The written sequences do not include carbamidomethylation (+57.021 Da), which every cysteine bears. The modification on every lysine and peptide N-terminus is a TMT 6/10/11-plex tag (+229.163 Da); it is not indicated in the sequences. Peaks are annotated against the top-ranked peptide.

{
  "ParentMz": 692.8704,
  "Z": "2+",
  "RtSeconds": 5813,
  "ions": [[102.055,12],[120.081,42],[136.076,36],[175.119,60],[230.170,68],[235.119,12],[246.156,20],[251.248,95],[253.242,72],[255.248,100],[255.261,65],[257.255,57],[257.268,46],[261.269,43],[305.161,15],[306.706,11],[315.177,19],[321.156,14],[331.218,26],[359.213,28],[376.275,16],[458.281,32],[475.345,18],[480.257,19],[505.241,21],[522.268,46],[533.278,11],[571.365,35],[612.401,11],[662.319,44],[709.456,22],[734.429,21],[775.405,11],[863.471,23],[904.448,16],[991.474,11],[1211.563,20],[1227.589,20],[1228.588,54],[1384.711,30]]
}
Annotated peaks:
  230.170 cleaved tag
  175.119 y1
  522.268 y4
  136.076 Y immonium
  571.365 b3
  458.281 b2
  359.213 b1
  331.218 a1
  863.471 b5
  505.241 y4-NH3
  734.429 b4
  321.156 y2-NH3
  102.055 E immonium
Best hit: EVLYEPSYR
Certainty: confident
Modified residues: only the fixed ones
Calculated mass: 1383.7237 Da
Explained intensity: 32%
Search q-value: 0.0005
Protein: UDP-glucuronosyltransferase (A0A3Q2CT30)
Likely co-fragmented peptide: SSEEIESAFR/2 at m/z 692.35, with y4 480.257, b3 533.278, b4 662.319, b5 775.405, b6 904.448, b7 991.474

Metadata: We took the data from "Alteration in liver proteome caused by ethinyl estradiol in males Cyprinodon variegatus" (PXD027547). The analysed material came from Cyprinodon variegatus. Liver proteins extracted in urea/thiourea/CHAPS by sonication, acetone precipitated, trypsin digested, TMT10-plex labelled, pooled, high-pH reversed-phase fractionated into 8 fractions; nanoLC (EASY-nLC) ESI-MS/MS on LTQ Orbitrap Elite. Sample details: run type: fraction series; material: liver; sex: male; TMT mix: 5 ethinyl estradiol 100 ng/L pools and 5 solvent control (DMSO) pools; time: 7 days exposure. The peptides result from digestion with trypsin. For these measurements the instrument was LTQ Orbitrap Elite.